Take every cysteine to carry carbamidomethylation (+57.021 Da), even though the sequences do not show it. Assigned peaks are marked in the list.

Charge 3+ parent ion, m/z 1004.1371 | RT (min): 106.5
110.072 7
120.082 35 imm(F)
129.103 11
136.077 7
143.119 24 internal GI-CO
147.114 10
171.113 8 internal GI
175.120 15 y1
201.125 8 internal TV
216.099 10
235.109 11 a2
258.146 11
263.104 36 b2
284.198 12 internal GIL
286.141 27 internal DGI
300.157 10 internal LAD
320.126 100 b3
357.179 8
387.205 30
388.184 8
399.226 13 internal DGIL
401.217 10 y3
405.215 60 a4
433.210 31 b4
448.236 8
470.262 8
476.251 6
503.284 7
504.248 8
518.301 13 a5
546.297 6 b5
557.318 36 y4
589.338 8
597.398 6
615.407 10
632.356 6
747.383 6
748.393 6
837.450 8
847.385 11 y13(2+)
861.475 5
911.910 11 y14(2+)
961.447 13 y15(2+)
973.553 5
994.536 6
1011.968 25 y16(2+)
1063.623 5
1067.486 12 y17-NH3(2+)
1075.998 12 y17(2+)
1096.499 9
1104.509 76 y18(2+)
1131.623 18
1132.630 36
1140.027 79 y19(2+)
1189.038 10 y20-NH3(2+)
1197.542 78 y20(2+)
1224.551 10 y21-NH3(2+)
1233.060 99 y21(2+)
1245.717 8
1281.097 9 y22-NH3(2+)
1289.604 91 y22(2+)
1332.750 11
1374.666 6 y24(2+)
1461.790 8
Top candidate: FDGILADAGQTVENMSWMLVCDRPER (99%)
Formula: C128H200N36O42S3
Matched intensity: 77%
Organism: Homo sapiens
Precursor neutral mass: 3009.389 Da
Order taken from the database: F1-D2, N14-D22, P24-E25

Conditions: Sampled organism(s): Homo sapiens. Conditions of this sample: material: bladder tissue; method: LC-MS/MS, Q Exactive HF. The sample was digested using trypsin. Note that fragmentation was by HCD.